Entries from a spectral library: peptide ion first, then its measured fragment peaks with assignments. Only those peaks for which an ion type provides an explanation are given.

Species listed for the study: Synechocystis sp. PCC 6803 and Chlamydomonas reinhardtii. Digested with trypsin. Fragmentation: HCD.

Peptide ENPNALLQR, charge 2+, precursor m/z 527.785
m/z=175.1188, ab=19, annotation=y1; m/z=184.1078, ab=5, annotation=int NP-CO; m/z=212.1029, ab=25, annotation=int NP; m/z=226.0826, ab=33, annotation=b2-H2O; m/z=227.0662, ab=8, annotation=b2-NH3; m/z=244.0924, ab=13, annotation=b2; m/z=283.1396, ab=9, annotation=int PNA; m/z=286.1504, ab=4, annotation=y2-NH3
m/z=303.1770, ab=17, annotation=y2; m/z=397.7295, ab=9, annotation=y7-NH3++; m/z=406.2422, ab=50, annotation=y7++; m/z=416.2611, ab=46, annotation=y3; m/z=508.2155, ab=7, annotation=b5-H2O; m/z=600.3809, ab=56, annotation=y5; m/z=697.3948, ab=6, annotation=y6-NH3; m/z=714.4234, ab=56, annotation=y6
m/z=794.4513, ab=11, annotation=y7-NH3; m/z=811.4763, ab=100, annotation=y7
ID confidence: confident, 99%